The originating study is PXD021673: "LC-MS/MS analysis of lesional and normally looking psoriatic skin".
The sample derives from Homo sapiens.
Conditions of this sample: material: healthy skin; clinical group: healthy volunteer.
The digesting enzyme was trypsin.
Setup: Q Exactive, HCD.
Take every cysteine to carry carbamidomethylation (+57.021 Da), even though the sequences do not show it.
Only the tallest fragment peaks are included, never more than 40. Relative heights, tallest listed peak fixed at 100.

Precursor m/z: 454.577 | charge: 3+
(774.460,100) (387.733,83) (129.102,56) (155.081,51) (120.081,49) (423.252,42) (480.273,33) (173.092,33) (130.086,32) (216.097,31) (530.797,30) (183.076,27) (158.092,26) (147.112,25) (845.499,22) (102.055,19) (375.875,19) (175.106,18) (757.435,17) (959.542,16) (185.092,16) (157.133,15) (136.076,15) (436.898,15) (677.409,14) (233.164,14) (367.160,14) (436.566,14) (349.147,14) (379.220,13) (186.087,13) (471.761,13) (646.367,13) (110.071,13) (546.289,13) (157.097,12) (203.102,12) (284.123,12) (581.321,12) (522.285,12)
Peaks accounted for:
y1+ 147.112
y5+ 677.409
y6+ 774.460
y6++ 387.733
y7+ 845.499
y7++ 423.252
y8+ 959.542
y8++ 480.273
y9++ 530.797
y10++ 581.321
y1-H2O+ 129.102
y1-NH3+ 130.086
y6-NH3+ 757.435
y6-NH3++ 379.220
y8-NH3++ 471.761
y9-NH3++ 522.285
b2-H2O+ 183.076
b3-H2O+ 284.123
a1+ 102.055
a2+ 173.092
int(NA-CO) 158.092
int(TT-CO) 175.106
int(TT-H2O) 185.092
int(NA) 186.087
int(TT) 203.102
int(TN) 216.097
immonium F 120.081
Top candidate: EATTNAPFRLNK
Certainty: near certain
PTMs: none | Formula: C59H96N18O19 | Share of listed intensity explained: 78% | Protein match: Leukocyte elastase inhibitor (SERPINB1, P30740) | Protein positions: 178-189 | Neutral mass: 1360.709 Da